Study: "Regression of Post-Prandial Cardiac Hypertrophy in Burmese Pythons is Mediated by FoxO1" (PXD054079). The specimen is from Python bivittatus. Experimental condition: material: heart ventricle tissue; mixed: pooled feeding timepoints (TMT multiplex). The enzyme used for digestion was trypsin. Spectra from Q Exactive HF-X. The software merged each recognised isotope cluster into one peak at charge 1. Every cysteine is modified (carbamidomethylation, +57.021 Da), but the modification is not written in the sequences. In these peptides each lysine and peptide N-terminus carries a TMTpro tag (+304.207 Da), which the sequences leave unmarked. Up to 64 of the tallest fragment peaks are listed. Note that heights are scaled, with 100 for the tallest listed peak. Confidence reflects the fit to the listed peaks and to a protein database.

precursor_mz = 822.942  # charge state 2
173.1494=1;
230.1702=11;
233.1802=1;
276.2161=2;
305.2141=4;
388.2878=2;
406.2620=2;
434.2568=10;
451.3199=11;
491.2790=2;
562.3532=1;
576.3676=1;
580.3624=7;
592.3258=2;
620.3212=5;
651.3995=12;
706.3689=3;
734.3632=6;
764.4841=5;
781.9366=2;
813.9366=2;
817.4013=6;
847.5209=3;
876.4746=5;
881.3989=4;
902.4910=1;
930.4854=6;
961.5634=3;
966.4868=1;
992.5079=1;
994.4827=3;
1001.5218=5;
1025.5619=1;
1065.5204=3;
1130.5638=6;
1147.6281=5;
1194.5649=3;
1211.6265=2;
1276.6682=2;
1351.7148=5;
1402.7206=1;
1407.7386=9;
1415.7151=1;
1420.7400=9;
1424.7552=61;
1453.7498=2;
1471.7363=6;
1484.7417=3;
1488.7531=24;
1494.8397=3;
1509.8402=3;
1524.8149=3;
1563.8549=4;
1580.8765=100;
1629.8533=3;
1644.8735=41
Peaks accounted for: 451.32 y1, 580.36 y2, 651.40 y3, 764.48 y4, 1025.56 y6, 1211.63 y8, 434.26 b1, 491.28 b2, 620.32 b3, 734.36 b4, 881.40 b5, 994.48 b6, 1065.52 b7, 1194.56 b8, 562.35 y2-H2O, 847.52 y5-CH4SO, 961.56 y6-CH4SO, 1147.63 y8-CH4SO, 817.40 b5-CH4SO, 930.49 b6-CH4SO, 1001.52 b7-CH4SO, 1130.56 b8-CH4SO, 406.26 a1, 592.33 a3, 706.37 a4, 966.49 a6, 813.94 prec-H2O++, 1644.87 prec, 305.21 tag ion
Candidates, best first:
  EGENM[Oxidation]IAEK - secure
PTMs: oxidation on M5
Formula: C57[13C]14H119N13[15N]4O24S
Calculated monoisotopic mass: 1643.8686 Da
Backbone bonds with an ion: 8 of 8
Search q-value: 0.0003